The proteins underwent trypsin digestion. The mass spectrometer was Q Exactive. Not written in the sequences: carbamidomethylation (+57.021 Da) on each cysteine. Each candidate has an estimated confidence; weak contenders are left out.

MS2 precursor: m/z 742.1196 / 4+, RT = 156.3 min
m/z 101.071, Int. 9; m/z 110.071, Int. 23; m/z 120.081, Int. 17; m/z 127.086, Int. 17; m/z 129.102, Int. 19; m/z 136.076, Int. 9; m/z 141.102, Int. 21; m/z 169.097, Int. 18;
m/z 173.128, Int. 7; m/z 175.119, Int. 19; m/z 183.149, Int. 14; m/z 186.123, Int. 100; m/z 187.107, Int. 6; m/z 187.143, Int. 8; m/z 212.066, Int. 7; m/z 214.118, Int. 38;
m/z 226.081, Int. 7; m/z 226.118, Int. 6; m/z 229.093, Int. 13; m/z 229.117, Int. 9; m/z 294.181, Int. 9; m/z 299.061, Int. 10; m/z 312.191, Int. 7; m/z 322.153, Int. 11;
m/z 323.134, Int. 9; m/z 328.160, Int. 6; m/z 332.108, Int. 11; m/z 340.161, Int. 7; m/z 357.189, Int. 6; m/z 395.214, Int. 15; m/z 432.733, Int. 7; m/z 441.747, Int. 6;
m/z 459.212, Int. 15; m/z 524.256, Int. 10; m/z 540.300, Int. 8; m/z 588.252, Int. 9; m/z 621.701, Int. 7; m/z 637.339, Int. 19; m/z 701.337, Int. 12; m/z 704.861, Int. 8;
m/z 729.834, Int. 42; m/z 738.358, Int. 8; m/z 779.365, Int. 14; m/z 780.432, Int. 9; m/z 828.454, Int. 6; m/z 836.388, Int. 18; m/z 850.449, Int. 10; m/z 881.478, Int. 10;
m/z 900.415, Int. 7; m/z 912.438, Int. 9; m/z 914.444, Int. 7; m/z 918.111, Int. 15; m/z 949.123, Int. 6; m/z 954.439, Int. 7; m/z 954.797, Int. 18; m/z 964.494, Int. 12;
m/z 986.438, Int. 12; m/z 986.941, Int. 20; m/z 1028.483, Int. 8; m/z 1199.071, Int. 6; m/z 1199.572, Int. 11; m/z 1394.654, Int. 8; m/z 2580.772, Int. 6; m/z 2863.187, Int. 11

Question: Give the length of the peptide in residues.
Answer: A total of 26 residues.

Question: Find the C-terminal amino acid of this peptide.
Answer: R = arginine.

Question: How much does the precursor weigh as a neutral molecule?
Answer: It comes to 2964.449 Da, via (m/z − 1.00728) × 4.

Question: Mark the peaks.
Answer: 186.123: a2; 729.834: y12^2; 214.118: b2; 110.071: Imm-H; 986.941: y17^2 M+1; 175.119: y1; 637.339: y5-CH4SO; 836.388: y14^2; 918.111: y24^3; 459.212: y3; 395.214: y3-CH4SO; 779.365: y13^2; 229.093: int. NN; 701.337: y5; 964.494: y8-CH4SO; 986.438: y17^2; 332.108: int. TDD; 322.153: y2; 850.449: y7-CH4SO; 881.478: b8; 524.256: y4-CH4SO; 229.117: int. LD; 294.181: int. PLT-H2O; 588.252: y4; 780.432: b7; 101.071: Imm-Q; 704.861: b13^2; 1394.654: y12-CH4SO; 1028.483: y8; 540.300: int. PLTLD; 914.444: y7; 954.439: y17-CH4SO^2; 900.415: y15^2; 312.191: int. PLT; 432.733: b8-NH3^2; 328.160: b3; 357.189: int. NNK

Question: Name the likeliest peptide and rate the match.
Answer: NVNNKPLTLDGQNVTDDVNNVLEHM(ox)R (confidence 99%)

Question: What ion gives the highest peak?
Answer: Ion a2 is the peak at m/z 186.123: the first 2 residues (NV), charge 1+, minus CO.

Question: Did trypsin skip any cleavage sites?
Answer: Zero.

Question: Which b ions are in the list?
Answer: b2, b3, b7, b8 and b13.